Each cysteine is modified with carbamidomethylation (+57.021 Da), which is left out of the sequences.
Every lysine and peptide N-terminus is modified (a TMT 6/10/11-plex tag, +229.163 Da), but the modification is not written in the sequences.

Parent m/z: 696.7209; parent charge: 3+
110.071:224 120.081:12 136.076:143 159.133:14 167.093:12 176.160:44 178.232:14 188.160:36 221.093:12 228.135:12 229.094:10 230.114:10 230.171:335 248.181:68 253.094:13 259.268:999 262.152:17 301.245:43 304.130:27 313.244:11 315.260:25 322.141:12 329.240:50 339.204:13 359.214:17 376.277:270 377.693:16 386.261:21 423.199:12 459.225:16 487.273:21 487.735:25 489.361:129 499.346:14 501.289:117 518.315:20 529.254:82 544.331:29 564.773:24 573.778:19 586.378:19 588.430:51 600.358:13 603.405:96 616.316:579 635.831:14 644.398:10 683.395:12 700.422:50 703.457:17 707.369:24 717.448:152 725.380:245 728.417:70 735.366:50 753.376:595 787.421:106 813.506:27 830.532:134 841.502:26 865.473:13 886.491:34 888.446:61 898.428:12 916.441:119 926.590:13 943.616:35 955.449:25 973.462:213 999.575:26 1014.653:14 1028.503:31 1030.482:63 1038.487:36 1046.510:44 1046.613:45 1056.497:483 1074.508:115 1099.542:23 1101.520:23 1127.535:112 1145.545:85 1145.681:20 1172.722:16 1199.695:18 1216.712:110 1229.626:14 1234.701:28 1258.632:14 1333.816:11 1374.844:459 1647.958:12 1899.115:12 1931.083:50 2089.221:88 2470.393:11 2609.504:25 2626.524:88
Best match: VGDDHYGTAILNNLK
ID confidence: very high, 99%
Elemental formula: C87[13C]8H152N22[15N]2O28; Monoisotopic mass: 2087.1417 Da; Mass error: -0.4 ppm; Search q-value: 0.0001; Precursor neutral mass: 2087.141 Da
Interpreted peaks:
376.277 → y1 +K
489.361 → y2 +L
603.405 → y3 +N
717.448 → y4 +N
830.532 → y5 +L
943.616 → y6 +I
1014.653 → y7 +A
1172.722 → y9 +GT
329.240 → b1 +V
386.261 → b2 +G
501.289 → b3 +D
616.316 → b4 +D
753.376 → b5 +H
916.441 → b6 +Y
973.462 → b7 +G
1074.508 → b8 +T
1145.545 → b9 +A
1258.632 → b10 +I
586.378 → y3-NH3
700.422 → y4-NH3
813.506 → y5-NH3
926.590 → y6-NH3
728.417 → y11-NH3++
735.366 → b5-H2O
898.428 → b6-H2O
955.449 → b7-H2O
1056.497 → b8-H2O
1127.535 → b9-H2O
301.245 → a1
725.380 → a5
888.446 → a6
1046.510 → a8
221.093 → internal YG
228.135 → internal LN
229.094 → internal NN
230.114 → internal GTA
253.094 → internal DH
304.130 → internal YGT-H2O
322.141 → internal YGT
110.071 → immonium H
136.076 → immonium Y
230.171 → whole tag

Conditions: The analysed material came from Bacillus subtilis PY79. Sample details: strain: PY79; material: mature spores; extract: high pH reversed-phase peptide fraction; fraction: 5. Proteins were cut into peptides with trypsin. Source instrument: Orbitrap Fusion.